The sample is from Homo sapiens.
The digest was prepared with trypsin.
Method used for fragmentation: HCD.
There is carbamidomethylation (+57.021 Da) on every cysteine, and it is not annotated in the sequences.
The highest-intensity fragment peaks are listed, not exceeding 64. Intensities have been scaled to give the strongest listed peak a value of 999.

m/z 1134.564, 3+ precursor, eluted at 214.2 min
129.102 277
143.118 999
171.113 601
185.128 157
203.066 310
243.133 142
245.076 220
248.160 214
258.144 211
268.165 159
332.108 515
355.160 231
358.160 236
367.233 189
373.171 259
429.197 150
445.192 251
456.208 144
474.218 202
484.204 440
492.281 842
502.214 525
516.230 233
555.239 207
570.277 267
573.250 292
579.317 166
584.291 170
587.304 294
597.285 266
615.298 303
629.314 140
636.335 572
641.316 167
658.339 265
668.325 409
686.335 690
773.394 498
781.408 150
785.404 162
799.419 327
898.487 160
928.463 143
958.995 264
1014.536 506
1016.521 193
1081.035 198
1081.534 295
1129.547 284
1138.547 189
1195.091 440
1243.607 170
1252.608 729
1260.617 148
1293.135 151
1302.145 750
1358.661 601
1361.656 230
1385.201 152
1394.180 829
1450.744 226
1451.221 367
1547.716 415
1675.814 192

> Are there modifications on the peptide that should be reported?
None.

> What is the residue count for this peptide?
A total of 31 residues.

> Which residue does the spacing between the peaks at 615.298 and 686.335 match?
A residue mass of 71.037, that of alanine (A), matches the observed gap of 71.037.

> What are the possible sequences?
GLSDELALVDLDEDKLKGETMDLQHGSPFTK (99%)

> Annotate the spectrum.
  129.102 y1-H2O
  143.118 a2
  171.113 b2
  185.128 int LA
  203.066 int SD
  243.133 int EL
  245.076 int DE
  248.160 y2
  258.144 b3
  332.108 int SDE
  355.160 b4-H2O
  358.160 int DEL
  373.171 b4
  429.197 int DELA
  445.192 int LSDE
  474.218 a5
  484.204 b5-H2O
  492.281 y4
  502.214 b5
  579.317 y5
  587.304 a6
  597.285 b6-H2O
  615.298 b6
  636.335 y6
  658.339 a7
  668.325 b7-H2O
  686.335 b7
  773.394 y7
  781.408 b8-H2O
  799.419 b8
  898.487 b9
  958.995 y17++
  1014.536 y9
  1016.521 y18++
  1081.035 y19++
  1081.534 y19++ isotope
  1138.547 y20++
  1195.091 y21++
  1243.607 y22-H2O++
  1252.608 y22++
  1293.135 y23-H2O++
  1302.145 y23++
  1361.656 y12
  1385.201 y25-H2O++
  1450.744 y26++
  1547.716 y14
  1675.814 y15

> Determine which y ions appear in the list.
y2, y4, y5, y6, y7, y9, y12, y14, y15, y17, y18, y19, y20, y21, y22, y23 and y26.

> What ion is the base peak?
m/z 143.118 is a2: the first 2 residues (GL), charge 1+, minus CO.

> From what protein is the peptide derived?
L-lactate dehydrogenase A-like 6B (LDHAL6B, Q9BYZ2), residues 92 to 122.

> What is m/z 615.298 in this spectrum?
For m/z 615.298, the assignment is b6: the first 6 residues (GLSDEL), charge 1+.